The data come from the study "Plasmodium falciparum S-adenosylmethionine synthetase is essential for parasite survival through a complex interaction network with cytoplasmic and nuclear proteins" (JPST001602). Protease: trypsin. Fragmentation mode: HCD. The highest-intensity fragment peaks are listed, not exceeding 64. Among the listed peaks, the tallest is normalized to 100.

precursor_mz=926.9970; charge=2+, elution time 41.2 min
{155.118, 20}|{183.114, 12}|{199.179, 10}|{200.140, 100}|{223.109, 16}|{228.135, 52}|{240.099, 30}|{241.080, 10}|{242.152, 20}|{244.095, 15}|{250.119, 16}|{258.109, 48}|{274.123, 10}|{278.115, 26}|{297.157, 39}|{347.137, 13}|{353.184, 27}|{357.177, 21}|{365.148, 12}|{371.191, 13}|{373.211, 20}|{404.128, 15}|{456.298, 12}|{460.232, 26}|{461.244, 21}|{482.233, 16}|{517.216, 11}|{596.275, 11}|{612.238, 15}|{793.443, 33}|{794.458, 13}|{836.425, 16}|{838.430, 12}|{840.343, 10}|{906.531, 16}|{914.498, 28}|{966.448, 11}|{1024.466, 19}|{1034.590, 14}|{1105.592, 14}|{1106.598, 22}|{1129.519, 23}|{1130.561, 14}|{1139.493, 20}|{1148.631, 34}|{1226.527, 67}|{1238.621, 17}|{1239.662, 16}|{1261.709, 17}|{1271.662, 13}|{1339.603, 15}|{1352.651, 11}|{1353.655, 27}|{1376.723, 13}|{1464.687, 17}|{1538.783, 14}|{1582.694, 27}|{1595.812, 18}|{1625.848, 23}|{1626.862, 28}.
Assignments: y6 = 793.44 | y7 +I = 906.53 | y8 +Q = 1034.59 | y9 +N = 1148.63 | y10 +I = 1261.71 | y13 +SYN = 1625.85 | b2 +NI = 228.14 | b11 = 1352.65 | b3-H2O = 297.16 | a2 = 200.14 | int(SYN-H2O) = 347.14 | int(EQL-H2O) = 353.18 | int(SYN) = 365.15 | int(EQL) = 371.19 | y13 isotope = 1626.86
Putative peptide: NISYNINQIYEQLIK
Reliability: 99%
PTMs: none | Molecular formula: C84H133N21O26 | Theoretical neutral mass: 1851.9731 Da | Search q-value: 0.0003 | Residues the ladder does not order: N1-I2, S3-N5, Y10-E11, Q12-K15